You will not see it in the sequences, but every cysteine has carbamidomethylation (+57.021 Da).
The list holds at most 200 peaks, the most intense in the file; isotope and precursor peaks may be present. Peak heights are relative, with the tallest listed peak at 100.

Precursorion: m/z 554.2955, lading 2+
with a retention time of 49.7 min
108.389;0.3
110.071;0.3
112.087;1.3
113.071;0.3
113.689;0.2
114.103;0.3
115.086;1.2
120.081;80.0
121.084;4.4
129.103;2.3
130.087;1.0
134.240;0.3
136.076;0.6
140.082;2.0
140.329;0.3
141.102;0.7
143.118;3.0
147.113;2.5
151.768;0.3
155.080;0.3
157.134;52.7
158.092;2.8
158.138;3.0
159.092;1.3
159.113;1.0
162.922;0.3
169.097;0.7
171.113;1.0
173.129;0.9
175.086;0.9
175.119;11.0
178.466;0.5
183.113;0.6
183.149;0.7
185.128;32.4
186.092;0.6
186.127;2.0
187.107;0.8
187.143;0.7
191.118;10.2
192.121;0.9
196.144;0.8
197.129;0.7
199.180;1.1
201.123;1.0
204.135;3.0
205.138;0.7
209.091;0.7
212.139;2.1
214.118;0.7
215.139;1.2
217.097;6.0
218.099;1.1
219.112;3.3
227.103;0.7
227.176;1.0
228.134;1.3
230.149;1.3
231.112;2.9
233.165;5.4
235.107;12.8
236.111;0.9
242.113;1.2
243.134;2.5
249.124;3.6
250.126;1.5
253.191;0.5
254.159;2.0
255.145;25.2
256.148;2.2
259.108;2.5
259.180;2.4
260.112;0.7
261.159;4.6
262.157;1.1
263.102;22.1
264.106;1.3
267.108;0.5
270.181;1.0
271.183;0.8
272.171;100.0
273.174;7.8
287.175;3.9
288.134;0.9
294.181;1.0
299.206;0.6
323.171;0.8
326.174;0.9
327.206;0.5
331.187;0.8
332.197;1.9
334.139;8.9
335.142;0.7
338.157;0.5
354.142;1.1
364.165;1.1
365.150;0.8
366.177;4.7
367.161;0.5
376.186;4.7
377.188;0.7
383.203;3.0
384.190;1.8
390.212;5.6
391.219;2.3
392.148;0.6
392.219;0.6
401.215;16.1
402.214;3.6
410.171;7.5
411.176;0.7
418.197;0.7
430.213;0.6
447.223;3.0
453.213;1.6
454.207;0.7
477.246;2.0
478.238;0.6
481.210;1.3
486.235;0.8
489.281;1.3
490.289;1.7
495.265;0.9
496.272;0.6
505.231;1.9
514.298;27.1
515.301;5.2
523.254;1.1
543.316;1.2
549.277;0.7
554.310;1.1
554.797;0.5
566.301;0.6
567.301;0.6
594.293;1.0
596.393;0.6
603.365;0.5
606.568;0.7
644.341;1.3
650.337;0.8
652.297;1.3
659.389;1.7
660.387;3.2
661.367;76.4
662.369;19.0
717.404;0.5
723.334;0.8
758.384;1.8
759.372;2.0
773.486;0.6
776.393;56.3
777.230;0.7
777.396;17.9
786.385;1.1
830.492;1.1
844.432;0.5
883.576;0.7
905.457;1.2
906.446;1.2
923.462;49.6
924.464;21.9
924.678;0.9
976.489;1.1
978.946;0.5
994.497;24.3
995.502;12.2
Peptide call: LAFDFLEPR [99%]
Modifications: none
Monoisotopic mass: 1106.5760 Da
Share of listed intensity explained: 86%
Backbone bonds with an ion: 8 of 8
Residues the ladder does not order: none
Peaks accounted for: 272.171: y2, 120.081: immonium F, 661.367: y5, 776.393: y6, 157.134: a2, 923.462: y7, 185.128: b2, 514.298: y4, 255.145: y2-17, 994.497: y8, 263.102: int(FD), 924.464: y7 13C, 662.369: y5 13C, 777.396: y6 13C, 401.215: y3, 235.107: int(FD-28), 995.502: y8 13C, 175.119: y1, 191.118: int(AF-28), 334.139: int(AFD), 273.174: y2 13C, 410.171: int(FDF), 233.165: int(FL-28), 515.301: y4 13C, 376.186: int(DFL), 261.159: int(FL), 121.084: immonium F 13C, 402.214: y3 13C, 219.112: int(AF), 383.203: y3-18, 447.223: b4, 158.138: a2 13C, 158.092: y1-17, 243.134: int(LE), 256.148: y2-17 13C, 254.159: y2-18, 759.372: y6-17, 505.231: int(DFLE), 332.197: b3, 384.190: y3-17, 758.384: y6-18, 264.106: int(FD) 13C, 481.210: int(AFDF), 644.341: y5-17, 112.087: immonium R-17, 905.457: y7-18, 215.139: int(LE-28), 523.254: int(FDFL), 976.489: y8-18, 594.293: b5, 236.111: int(FD-28) 13C, 192.121: int(AF-28) 13C, 331.187: y5^2, 411.176: int(FDF) 13C, 377.188: int(DFL) 13C, 227.103: int(EP), 335.142: int(AFD) 13C, 209.091: int(EP-18), 566.301: a5

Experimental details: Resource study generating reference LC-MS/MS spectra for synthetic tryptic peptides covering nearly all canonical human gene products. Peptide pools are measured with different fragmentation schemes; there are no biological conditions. Experimental condition: run type: standard. Peptides were fragmented with HCD. Source: synthetic peptides.